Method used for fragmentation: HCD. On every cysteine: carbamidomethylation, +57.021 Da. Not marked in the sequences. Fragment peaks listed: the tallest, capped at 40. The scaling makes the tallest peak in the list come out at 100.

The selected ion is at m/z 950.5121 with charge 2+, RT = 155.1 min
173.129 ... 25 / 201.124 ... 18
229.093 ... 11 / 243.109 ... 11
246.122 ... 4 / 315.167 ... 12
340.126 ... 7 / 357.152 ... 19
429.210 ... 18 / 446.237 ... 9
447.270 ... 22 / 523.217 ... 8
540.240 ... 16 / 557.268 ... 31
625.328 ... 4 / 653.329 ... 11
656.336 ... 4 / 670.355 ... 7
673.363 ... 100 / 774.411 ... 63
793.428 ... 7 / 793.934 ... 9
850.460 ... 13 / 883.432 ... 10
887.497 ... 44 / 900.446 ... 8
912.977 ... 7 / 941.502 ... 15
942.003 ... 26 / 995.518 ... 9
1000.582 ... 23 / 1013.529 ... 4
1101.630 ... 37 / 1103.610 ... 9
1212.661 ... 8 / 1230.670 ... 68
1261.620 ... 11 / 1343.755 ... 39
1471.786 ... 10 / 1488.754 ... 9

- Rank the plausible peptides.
  SLNNQIETLLTPEGSRK (confidence 99%)

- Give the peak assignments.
  447.270 is y4; 673.363 is y6; 774.411 is y7; 887.497 is y8; 1000.582 is y9; 1101.630 is y10; 1230.670 is y11; 1343.755 is y12; 793.428 is y14^2+; 850.460 is y15^2+; 201.124 is b2; 315.167 is b3; 429.210 is b4; 557.268 is b5; 670.355 is b6; 900.446 is b8; 1013.529 is b9; 656.336 is y6-NH3; 1212.661 is y11-H2O; 540.240 is b5-NH3; 653.329 is b6-NH3; 995.518 is b9-H2O; 173.129 is a2; 941.502 is p-H2O^2+; 942.003 is p-NH3^2+; 229.093 is int(NN); 243.109 is int(NQ); 357.152 is int(NNQ); 793.934 is y14^2+ 13C